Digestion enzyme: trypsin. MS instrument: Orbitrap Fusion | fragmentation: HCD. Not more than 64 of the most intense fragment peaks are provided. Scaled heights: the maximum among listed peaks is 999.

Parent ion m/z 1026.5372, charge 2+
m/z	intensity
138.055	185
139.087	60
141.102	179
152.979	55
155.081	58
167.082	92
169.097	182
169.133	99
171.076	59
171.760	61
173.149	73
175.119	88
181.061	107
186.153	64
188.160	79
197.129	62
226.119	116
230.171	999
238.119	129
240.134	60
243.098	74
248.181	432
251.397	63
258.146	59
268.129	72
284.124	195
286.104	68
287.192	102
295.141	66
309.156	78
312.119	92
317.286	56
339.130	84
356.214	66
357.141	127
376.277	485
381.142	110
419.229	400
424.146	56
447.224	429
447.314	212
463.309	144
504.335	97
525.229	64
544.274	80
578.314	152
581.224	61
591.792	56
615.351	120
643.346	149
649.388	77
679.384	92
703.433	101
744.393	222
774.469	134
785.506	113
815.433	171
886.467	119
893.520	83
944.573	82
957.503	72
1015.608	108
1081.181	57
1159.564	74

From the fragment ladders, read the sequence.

Precursor m/z 1026.5372, charge 2+, neutral mass 2051.060 Da.

y series, C-terminal end first, starting from the mass of water plus a proton (19.018):
y1 376.277: +357.259 = K(+229.16)
y2 463.309: +87.032 = S
y4 679.384: +216.075 = maybe D + T, or E + S; order not shown
y6 893.520: +214.136 = maybe L/I + T; order not shown
Delta (MH+ - last y): 1158.55 = a gap (residues unknown)

The b-ion series, read from the N-terminus, with a start of 1.007 (one proton):
b1 287.192: +286.185 = G with the terminal +229.16
b2 447.224: +160.032 = C(+57.02)
b3 544.274: +97.050 = P
b4 643.346: +99.072 = V
b5 744.393: +101.047 = T
b6 815.433: +71.040 = A
b7 886.467: +71.034 = A
b8 957.503: +71.036 = A
b10 1159.564: +202.061 = maybe A + M, or D + S; order not shown

Combined: [TMT6plex]-GC[Carbamidomethyl]PVTAAA[202.061][214.136][216.075]SK[TMT6plex]. These steps give only the mass of each gap.

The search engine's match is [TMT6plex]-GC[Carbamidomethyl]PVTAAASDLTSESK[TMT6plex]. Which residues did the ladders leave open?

- SD: calculated 202.059, observed 202.061
- LT: calculated 214.132, observed 214.136
- SE: calculated 216.075, observed 216.075
The whole peptide comes to 2051.061 Da, against 2051.060 measured.

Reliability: confident
Peak annotations:
ion	m/z
whole tag	230.17
b(1)	287.19
y(1)	376.28
a(2)	419.23
b(2)	447.22
y(2)	463.31
b(3)	544.27
a(4)	615.35
b(4)	643.35
y(4)	679.38
b(5)	744.39
b(6)	815.43
b(7)	886.47
y(6)	893.52
b(8)	957.50
b(10)	1159.56